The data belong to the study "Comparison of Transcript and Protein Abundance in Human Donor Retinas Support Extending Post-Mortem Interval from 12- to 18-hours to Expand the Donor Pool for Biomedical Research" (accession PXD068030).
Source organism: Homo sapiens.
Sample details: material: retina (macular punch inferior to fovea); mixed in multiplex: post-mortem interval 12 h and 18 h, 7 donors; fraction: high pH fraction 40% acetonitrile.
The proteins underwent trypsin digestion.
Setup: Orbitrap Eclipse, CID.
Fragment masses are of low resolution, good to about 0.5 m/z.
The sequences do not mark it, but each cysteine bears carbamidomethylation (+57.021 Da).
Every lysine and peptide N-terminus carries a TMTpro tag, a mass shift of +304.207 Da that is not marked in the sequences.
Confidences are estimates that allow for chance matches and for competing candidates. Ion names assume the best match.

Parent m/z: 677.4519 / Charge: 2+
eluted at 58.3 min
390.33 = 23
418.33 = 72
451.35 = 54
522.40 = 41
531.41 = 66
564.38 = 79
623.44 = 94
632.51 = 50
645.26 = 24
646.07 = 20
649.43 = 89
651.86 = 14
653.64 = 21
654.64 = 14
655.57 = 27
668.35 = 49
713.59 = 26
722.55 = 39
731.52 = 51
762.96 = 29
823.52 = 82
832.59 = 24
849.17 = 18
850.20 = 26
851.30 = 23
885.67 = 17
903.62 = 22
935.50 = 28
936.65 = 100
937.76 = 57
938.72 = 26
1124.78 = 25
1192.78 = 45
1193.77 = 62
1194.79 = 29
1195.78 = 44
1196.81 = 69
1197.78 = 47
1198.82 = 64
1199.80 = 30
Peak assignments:
451.35 → y1
522.40 → y2
623.44 → y3
722.55 → y4
823.52 → y5
936.65 → y6
418.33 → b1
531.41 → b2
632.51 → b3
731.52 → b4
832.59 → b5
903.62 → b6
713.59 → b4-18
885.67 → b6-18
390.33 → a1
668.35 → prec-18^2+
937.76 → y6 isotope
Plausible peptides:
1. LLTVTAK - 99%
Modifications: only the fixed ones
Mass error: +0.3 ppm
From protein: A-type potassium channel modulatory protein DPP6 (DPP6, P42658)
Organism: Homo sapiens